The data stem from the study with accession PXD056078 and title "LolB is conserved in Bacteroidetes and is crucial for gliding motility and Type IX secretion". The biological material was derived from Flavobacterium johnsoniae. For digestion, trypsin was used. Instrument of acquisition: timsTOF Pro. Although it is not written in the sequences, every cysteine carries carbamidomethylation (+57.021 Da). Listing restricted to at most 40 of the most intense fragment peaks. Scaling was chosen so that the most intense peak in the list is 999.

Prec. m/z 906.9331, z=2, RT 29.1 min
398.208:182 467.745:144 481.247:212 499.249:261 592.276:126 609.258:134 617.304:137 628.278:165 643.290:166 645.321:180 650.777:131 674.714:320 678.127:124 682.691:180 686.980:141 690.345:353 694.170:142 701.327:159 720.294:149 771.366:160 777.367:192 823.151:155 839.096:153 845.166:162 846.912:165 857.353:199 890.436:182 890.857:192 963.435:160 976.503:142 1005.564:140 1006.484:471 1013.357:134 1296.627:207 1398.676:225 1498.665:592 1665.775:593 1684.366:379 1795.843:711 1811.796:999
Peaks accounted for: b4-H2O at 398.208; b5-H2O at 499.249; b6 at 645.321; y7 at 690.345; y8 at 777.367; y12 at 1296.627
Likeliest peptide: NSITTQYDLSVSGGNEK
How sure: highly likely, 90%
PTMs: none
Calculated mass: 1811.8537 Da
Mass error: -1.2 ppm
Explained intensity: 14%
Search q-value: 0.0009
Protein: SusC-like TonB-dependent receptor (Fjoh_3945, A5FCW4)
Protein positions: 449-465
Organism: Flavobacterium johnsoniae
Order taken from the database: N1-T5, Y7-L9, V11-K17